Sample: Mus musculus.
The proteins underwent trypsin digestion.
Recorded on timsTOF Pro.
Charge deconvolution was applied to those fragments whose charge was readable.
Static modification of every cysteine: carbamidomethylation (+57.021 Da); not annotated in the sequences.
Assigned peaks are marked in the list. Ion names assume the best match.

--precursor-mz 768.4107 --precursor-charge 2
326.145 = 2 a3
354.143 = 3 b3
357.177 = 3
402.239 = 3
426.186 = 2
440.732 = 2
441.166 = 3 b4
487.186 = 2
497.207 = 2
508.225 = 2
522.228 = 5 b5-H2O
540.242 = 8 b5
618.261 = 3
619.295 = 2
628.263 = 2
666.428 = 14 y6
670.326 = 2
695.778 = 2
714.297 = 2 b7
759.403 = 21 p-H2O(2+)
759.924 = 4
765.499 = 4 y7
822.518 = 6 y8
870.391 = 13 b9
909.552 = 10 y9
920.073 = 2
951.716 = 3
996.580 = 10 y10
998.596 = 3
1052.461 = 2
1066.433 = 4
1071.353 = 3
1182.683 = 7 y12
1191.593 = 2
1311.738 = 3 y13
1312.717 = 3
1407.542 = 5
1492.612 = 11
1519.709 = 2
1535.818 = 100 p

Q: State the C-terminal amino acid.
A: Residue: arginine (R).

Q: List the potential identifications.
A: HSESVSSGVPLLPAR [confident, 99%]

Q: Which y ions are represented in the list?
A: y6, y7, y8, y9, y10, y12 and y13.

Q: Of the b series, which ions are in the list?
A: b3, b4, b5, b7 and b9.

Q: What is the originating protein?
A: 3-oxo-5-alpha-steroid 4-dehydrogenase 2 (Srd5a2, Q99N99), residues 36 to 50 (other genes whose proteins hold it: 1).